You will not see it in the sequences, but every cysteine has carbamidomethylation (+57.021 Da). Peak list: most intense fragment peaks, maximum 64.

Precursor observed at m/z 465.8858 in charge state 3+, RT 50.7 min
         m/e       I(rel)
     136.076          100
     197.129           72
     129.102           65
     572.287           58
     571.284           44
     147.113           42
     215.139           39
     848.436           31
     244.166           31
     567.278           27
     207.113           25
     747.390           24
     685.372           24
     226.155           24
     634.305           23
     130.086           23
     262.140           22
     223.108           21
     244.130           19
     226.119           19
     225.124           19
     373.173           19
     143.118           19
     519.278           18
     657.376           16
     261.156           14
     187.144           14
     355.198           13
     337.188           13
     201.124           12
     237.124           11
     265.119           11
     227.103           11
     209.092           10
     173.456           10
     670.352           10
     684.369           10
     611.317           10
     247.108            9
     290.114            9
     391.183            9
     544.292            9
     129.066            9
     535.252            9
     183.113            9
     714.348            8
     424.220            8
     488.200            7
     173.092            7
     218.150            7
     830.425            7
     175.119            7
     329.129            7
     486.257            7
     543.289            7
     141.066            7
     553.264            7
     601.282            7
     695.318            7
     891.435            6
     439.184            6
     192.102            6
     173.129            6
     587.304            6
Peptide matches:
* KPEPDFEEYNK: 0.99
Calculated monoisotopic mass: 1394.6354 Da
Error: +0.1 ppm
Matched intensity: 33%
Bonds covered: 8 of 10
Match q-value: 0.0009
From protein: Putative acyl carrier protein (HMPREF0397_0910, D5RCH5)
Protein's organism: Fusobacterium nucleatum
Annotation:
129.102 y1-H2O
130.086 y1-NH3
136.076 immonium Y
147.113 y1
226.155 b2
244.130 y2-NH3
261.156 y2
337.188 b3-H2O
355.198 b3
424.220 y3
439.184 int PEPD
535.252 y4-H2O
553.264 y4
567.278 b5
714.348 b6
Apparently also in the isolation window: ELGSYTLDKEDK, charge 3, m/z 466.57; its peaks: y2 262.140, y3 391.183, y4 519.278, y5 634.305, y6 747.390, y7 848.436

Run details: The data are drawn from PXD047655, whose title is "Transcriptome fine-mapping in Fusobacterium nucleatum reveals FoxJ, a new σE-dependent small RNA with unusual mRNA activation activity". Organism: Fusobacterium nucleatum subsp. nucleatum ATCC 23726. Recorded for this sample: strain: ATCC 23726; material: cells; genome: NZ_CP028109.1. Proteolysis: trypsin. Instrument: Orbitrap Fusion (fragmentation by HCD).